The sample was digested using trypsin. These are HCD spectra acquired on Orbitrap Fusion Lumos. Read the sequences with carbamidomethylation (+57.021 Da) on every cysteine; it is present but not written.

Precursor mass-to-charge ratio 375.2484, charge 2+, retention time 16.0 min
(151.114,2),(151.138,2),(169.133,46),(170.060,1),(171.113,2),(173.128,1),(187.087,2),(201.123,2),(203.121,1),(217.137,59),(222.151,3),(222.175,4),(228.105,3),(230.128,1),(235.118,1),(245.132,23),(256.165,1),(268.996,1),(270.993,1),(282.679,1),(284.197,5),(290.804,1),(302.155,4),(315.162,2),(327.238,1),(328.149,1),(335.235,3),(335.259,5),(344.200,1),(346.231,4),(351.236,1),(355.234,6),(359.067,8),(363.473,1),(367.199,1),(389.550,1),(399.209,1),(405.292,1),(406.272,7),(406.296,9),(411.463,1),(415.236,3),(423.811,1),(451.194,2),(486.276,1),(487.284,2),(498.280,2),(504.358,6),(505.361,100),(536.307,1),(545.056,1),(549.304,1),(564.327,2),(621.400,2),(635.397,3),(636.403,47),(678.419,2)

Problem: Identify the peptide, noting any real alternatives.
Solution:
* LMVALAK(+4) - 99%

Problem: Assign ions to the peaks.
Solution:
- 151.138: y1
- 222.175: y2
- 335.259: y3
- 406.296: y4
- 505.361: y5
- 636.403: y6
- 245.132: b2
- 344.200: b3
- 415.236: b4
- 217.137: a2
- 171.113: int(VA)
- 256.165: int(ALA)
- 284.197: int(VAL)
- 302.155: int(MVA)
- 355.234: int(VALA)